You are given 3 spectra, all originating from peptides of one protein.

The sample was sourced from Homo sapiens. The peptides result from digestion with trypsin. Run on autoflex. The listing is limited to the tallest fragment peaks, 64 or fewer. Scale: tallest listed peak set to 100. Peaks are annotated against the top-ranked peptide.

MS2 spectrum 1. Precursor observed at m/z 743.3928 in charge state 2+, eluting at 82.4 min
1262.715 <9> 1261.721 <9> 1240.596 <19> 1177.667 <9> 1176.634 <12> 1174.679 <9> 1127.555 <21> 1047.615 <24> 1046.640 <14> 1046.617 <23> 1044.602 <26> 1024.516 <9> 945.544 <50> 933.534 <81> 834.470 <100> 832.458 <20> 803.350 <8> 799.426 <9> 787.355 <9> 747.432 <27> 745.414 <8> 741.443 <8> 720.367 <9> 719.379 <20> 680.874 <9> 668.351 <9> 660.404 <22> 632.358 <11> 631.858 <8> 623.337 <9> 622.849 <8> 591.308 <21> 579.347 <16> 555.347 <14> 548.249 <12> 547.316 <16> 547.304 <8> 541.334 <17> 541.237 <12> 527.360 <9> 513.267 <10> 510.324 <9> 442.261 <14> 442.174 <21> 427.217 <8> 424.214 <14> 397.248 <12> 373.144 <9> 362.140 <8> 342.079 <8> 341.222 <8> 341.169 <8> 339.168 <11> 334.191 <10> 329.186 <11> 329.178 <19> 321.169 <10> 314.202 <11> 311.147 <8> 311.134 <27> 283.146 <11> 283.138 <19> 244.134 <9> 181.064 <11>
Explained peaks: 591.308: y5, 719.379: y6, 832.458: y7, 945.544: y8, 1044.602: y9, 311.134: b2, 442.174: b3, 541.237: b4, 1024.516: b8, 314.202: y3-NH3, 283.146: a2
Call: YFMVLIQEMALK
Estimated confidence: 0.99

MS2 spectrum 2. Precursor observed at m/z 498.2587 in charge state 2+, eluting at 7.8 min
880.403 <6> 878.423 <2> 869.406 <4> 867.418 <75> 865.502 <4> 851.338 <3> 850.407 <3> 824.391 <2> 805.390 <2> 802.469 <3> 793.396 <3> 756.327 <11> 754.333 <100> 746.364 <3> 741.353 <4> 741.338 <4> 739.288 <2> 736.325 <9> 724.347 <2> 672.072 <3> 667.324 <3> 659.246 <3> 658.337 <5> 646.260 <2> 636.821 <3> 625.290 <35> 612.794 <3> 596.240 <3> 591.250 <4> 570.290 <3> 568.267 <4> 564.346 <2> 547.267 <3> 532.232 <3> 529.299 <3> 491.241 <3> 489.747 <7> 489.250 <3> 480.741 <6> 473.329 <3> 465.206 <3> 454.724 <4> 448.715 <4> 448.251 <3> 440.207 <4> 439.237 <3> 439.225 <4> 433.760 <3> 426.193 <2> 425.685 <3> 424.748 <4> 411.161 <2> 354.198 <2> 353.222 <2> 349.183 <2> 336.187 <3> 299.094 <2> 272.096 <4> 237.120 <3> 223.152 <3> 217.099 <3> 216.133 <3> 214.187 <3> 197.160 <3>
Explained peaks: 439.225: y3, 568.267: y4, 625.290: y5, 754.333: y6, 867.418: y7, 658.337: b6, 736.325: y6-H2O, 353.222: b3-H2O, 354.198: b3-NH3, 214.187: a2, 489.250: precursor-H2O 2+, 489.747: precursor-NH3 2+
Call: KLEGETYR
Estimated confidence: 0.99

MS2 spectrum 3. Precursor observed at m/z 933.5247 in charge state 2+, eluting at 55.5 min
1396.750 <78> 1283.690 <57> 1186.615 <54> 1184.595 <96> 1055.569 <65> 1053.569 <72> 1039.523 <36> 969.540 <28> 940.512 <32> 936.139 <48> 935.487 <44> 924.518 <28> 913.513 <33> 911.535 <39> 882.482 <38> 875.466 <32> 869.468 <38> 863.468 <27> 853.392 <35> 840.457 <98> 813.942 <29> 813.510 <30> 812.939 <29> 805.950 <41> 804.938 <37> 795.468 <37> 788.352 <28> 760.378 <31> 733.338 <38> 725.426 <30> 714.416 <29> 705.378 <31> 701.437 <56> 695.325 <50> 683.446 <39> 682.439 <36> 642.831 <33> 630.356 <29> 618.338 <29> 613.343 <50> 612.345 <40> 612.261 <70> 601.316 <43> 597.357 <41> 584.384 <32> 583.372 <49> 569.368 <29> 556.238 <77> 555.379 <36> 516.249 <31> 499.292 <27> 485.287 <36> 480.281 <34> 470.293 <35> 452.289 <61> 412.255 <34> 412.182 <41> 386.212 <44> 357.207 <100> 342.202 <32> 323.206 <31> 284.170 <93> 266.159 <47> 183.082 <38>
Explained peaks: 284.170: y2, 612.345: y5, 725.426: y6, 840.457: y7, 1053.569: y9, 1184.595: y10, 1283.690: y11, 1396.750: y12, 812.939: y14 2+, 357.207: b3, 470.293: b4, 583.372: b5, 682.439: b6, 266.159: y2-H2O, 452.289: b4-H2O, 795.468: b7-H2O, 555.379: a5, 924.518: precursor-H2O 2+, 342.202: int DII
Call: LKDIIVMNVDLQSIHK
Estimated confidence: 0.98

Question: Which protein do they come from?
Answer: Intermembrane lipid transfer protein VPS13C (VPS13C, Q709C8).